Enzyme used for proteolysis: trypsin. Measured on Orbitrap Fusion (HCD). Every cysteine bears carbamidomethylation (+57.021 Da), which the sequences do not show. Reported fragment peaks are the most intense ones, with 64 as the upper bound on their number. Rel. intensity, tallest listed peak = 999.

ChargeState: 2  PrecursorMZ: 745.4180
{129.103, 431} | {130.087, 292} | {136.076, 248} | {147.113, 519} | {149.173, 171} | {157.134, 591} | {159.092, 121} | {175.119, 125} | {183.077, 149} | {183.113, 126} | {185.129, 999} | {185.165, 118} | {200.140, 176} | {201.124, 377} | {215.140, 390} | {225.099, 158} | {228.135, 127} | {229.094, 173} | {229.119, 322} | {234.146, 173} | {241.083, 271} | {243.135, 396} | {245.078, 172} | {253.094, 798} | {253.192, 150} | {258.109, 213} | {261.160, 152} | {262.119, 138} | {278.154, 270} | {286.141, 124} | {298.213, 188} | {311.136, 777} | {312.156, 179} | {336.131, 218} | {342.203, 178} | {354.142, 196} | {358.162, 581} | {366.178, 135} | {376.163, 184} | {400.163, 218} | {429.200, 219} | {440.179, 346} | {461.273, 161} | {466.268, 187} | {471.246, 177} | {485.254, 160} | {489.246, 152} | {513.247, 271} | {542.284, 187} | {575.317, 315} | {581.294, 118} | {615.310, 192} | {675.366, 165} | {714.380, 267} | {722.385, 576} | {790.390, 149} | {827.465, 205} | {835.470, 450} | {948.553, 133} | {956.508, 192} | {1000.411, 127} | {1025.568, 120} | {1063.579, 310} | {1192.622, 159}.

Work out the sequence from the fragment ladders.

Precursor m/z = 745.4180, charge = 2+, neutral mass = 1488.821 Da.

y ladder from the C-terminus, baseline water + proton = 19.018:
y1 147.113: +128.095 = K
y2 234.146: +87.033 = S
y4 461.273: +227.127 = a gap consistent with A + R, or L/I + N, or Q + V
y5 575.317: +114.044 = N
y6 722.385: +147.068 = F
y7 835.470: +113.085 = L/I
y8 948.553: +113.083 = L/I
y9 1063.579: +115.026 = D
y10 1192.622: +129.043 = E
Whole peptide (MH+) minus the last y ion: 297.21 = a gap, left open

We read the b series from the N-terminus, starting from a proton (1.007):
b2 185.129: +184.122 = a gap consistent with A + L/I
b3 298.213: +113.084 = L/I
b5 542.284: +244.071 = a gap consistent with D + E, or M(+15.99) + P

Putting the steps together: <184.122>LEDLLFN<227.127>SK. This is not a full sequence. L stands for leucine or isoleucine, which have the same mass.

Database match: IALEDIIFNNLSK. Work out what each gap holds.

- IA: calculated 184.121, observed 184.122
- NL: calculated 227.127, observed 227.127
Total: 1488.819 Da calculated, 1488.821 Da from the precursor.

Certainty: 99%
Annotated peaks:
147.11  y1
234.15  y2
461.27  y4
575.32  y5
722.39  y6
835.47  y7
948.55  y8
1063.58  y9
1192.62  y10
185.13  b2
298.21  b3
542.28  b5
129.10  y1-H2O
130.09  y1-NH3
466.27  y8-NH3²⁺
157.13  a2
342.20  int(DII)
358.16  int(LED)
376.16  int(FNN)
429.20  int(ALED)
471.25  int(LEDI)
489.25  int(IFNN)